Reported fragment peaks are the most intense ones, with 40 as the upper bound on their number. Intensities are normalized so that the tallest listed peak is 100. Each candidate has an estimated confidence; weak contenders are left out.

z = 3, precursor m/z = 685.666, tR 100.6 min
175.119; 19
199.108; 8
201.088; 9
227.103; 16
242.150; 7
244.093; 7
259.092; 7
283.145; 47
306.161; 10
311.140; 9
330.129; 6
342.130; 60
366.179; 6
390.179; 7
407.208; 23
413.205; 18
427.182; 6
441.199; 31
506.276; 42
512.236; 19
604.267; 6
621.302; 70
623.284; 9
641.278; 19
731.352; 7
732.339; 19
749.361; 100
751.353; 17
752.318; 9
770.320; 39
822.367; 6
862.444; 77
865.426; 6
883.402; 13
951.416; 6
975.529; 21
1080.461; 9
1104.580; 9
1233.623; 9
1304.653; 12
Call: FYPEDVAEEIIQDVTMR
Confidence: 0.99
Modified residues: none; Bond coverage: 12 of 16; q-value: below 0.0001; Neutral mass: 2053.976 Da; Residues whose order the peaks leave open: F1-Y2, P3-V6
Ion assignments: 175.119 -> y(1); 199.108 -> internal PE-CO; 201.088 -> internal AE; 227.103 -> internal PE; 242.150 -> internal IQ; 244.093 -> internal QD; 259.092 -> internal EE; 283.145 -> a(2); 306.161 -> y(2); 311.140 -> b(2); 330.129 -> internal AEE; 342.130 -> internal PED; 366.179 -> y(6)-H2O++; 390.179 -> b(3)-H2O; 407.208 -> y(3); 441.199 -> internal PEDV; 506.276 -> y(4); 512.236 -> internal PEDVA; 621.302 -> y(5); 641.278 -> internal PEDVAE; 731.352 -> y(6)-H2O; 732.339 -> y(6)-NH3; 749.361 -> y(6); 822.367 -> b(7); 862.444 -> y(7); 951.416 -> b(8); 975.529 -> y(8); 1080.461 -> b(9); 1104.580 -> y(9); 1233.623 -> y(10); 1304.653 -> y(11)

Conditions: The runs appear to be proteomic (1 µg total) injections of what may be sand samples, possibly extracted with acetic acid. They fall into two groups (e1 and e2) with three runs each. The protein sample was treated with trypsin for digestion. Fragmentation by HCD.